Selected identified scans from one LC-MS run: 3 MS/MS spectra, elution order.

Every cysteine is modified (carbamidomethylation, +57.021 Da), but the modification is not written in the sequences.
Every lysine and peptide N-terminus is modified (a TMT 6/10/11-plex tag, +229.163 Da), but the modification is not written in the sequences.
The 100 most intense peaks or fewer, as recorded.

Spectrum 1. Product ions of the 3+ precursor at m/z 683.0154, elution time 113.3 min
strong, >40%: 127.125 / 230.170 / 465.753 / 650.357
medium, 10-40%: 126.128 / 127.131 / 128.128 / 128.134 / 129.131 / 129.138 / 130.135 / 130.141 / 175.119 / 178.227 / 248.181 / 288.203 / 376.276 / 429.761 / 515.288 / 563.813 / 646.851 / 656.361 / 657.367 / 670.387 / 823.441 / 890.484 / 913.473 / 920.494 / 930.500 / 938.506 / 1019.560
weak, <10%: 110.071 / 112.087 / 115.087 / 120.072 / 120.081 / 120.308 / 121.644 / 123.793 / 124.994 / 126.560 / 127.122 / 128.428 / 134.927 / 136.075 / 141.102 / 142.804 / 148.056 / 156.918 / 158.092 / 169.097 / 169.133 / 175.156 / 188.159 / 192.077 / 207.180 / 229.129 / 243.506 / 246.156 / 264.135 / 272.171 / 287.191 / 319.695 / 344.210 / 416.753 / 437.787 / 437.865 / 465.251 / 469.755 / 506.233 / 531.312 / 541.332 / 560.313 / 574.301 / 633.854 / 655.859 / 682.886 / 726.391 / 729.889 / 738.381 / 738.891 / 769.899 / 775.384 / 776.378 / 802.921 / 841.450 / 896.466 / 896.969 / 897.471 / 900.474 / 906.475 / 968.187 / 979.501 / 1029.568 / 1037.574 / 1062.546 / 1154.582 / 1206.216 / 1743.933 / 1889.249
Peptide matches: {"GPFRQDVPPS[+79.9663]PSQVAR": 0.99}
Formula: C84[13C]4H141N25[15N]O28P
Labelled peaks: immonium R-17 112.087, immonium F 120.081, reporter 126.128, reporter 127.122, reporter 127.125, reporter 127.131, reporter 128.128, reporter 128.134, reporter 129.131, reporter 129.138, reporter 130.135, reporter 130.141, y1-17 158.092, y1 175.119, y2-17 229.129, whole tag 230.170, y2 246.156, b1 287.191, b4^2+ 344.210, b6^2+ 465.753, b7^2+ 515.288, b3 531.312, y5 560.313, b8^2+ 563.813, b10-98^2+ 646.851, parent-98^3+ 650.357, y6 657.367, b4-17 670.387, y7-98 726.391, b12-98^2+ 738.891, b13-98^2+ 802.921, y8-98 823.441, b6-17 913.473, y9-98 920.494, b6 930.500, y10-98 1019.560, b7 1029.568

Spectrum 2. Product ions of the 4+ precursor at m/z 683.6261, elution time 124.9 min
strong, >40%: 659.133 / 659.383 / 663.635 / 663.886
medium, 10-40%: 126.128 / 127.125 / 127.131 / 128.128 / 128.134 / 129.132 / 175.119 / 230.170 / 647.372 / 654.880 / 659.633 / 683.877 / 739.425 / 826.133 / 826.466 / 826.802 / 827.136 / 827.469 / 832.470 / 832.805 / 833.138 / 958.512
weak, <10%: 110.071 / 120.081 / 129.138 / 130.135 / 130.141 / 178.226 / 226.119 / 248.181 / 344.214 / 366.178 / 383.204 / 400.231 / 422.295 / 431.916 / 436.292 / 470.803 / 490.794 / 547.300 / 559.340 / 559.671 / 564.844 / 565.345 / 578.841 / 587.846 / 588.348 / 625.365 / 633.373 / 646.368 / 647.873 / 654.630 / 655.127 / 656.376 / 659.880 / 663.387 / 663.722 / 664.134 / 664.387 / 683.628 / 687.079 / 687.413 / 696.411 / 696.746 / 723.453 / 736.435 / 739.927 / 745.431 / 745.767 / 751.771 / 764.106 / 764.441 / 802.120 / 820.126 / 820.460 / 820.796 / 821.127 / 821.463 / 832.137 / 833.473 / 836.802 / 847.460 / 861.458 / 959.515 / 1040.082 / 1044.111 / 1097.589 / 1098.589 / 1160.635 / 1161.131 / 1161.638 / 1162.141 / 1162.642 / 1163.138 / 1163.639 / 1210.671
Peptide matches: {"NLGKS[+79.9663]SEHLLRPSQVFPQR": 0.98}
Formula: C112[13C]8H198N33[15N]2O35P
Labelled peaks: immonium H 110.071, immonium F 120.081, reporter 126.128, reporter 127.125, reporter 127.131, reporter 128.128, reporter 128.134, reporter 129.132, reporter 129.138, reporter 130.135, reporter 130.141, y1 175.119, whole tag 230.170, b1 344.214, y3-17 383.204, y3 400.231, b4^2+ 436.292, b5-98^2+ 470.803, y4 547.300, b7-98^2+ 578.841, y5 646.368, b8-98^2+ 647.372, b8-98^2+ 13C 647.873, parent-98^4+ 659.133, parent-98^4+ 13C 659.383, parent-98^4+ 13C2 659.633, parent-98^4+ 13C3 659.880, parent^4+ 683.628, parent^4+ 13C 683.877, y12^2+ 739.425, y12^2+ 13C 739.927, y14^2+ 847.460, y7 861.458, y8 958.512, y8 13C 959.515, b15-98^2+ 1044.111, y9-17 1097.589, y9-17 13C 1098.589, y10-17 1210.671

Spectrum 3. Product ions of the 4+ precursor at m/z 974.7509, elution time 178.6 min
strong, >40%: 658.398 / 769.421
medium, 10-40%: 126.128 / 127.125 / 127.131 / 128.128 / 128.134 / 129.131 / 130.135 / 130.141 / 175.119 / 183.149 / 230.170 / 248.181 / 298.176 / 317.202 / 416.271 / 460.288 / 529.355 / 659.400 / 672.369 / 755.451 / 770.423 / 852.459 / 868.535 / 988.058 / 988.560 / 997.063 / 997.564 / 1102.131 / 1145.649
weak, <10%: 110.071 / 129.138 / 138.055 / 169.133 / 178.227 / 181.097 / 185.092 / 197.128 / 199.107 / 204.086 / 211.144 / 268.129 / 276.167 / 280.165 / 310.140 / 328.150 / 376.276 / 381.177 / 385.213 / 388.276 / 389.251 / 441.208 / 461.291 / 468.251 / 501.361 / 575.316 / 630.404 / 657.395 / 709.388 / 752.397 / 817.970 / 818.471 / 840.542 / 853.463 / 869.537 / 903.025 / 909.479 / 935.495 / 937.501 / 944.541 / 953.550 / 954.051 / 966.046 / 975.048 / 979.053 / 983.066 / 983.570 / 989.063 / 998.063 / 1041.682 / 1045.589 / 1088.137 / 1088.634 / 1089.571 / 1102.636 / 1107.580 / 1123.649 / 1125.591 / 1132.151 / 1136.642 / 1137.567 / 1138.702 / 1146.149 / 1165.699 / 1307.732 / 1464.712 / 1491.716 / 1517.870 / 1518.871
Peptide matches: {"SVIEPLPVTPTRDVATSPISPTENNTT[+79.9663]PPDALTR": 0.95}
Formula: C163[13C]4H277N43[15N]O60P
Labelled peaks: reporter 126.128, reporter 127.125, reporter 127.131, reporter 128.128, reporter 128.134, reporter 129.131, reporter 129.138, reporter 130.135, reporter 130.141, int. PV-28 169.133, y1 175.119, int. TP-18 181.097, int. PL-28 183.149, int. SP 185.092, int. PV 197.128, int. TP 199.107, int. PL 211.144, whole tag 230.170, y2 276.167, int. PVT-18 280.165, int. PVT 298.176, int. PPD 310.140, b1 317.202, int. PTE 328.150, int. PPDA 381.177, y7^2+ 385.213, a2 388.276, y3 389.251, b2 416.271, y4 460.288, y4 13C 461.291, a3 501.361, b3 529.355, y5 575.316, a4 630.404, b4 658.398, b4 13C 659.400, y6 672.369, y7-17 752.397, b5 755.451, y7 769.421, y7 13C 770.423, b13^2+ 817.970, b13^2+ 13C 818.471, a6 840.542, y8-98 852.459, y8-98 13C 853.463, b6 868.535, b6 13C 869.537, b15^2+ 903.025, b16-18^2+ 944.541, b16^2+ 953.550, b16^2+ 13C 954.051, b17-18^2+ 988.058, b17-18^2+ 13C 988.560, b17-18^2+ 13C2 989.063, b17^2+ 997.063, b17^2+ 13C 997.564, b17^2+ 13C2 998.063, b18^2+ 1045.589, b19^2+ 1102.131, b19^2+ 13C 1102.636, b20-18^2+ 1136.642, b20^2+ 1145.649, b20^2+ 13C 1146.149, b9 1165.699

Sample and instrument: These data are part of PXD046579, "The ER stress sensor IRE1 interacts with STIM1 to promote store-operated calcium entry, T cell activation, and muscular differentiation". The analysed material came from Mus musculus. Lysis, trypsin digestion, TMT labelling, pooling, Fe-NTA phosphopeptide enrichment; nanoLC C18 180 min gradient on Orbitrap Fusion Lumos, DDA with HCD MS2 in Orbitrap. The sample: strain: mouse embryonic fibroblasts; material: cells; medium: 25 mM glucose medium; extract: Fe-NTA phosphopeptide enrichment; mixed genotypes: IRE1 knockout and IRE1 knockout with IRE1-HA re-expression. The enzyme used for digestion was trypsin. Data were collected with HCD fragmentation on Orbitrap Fusion Lumos.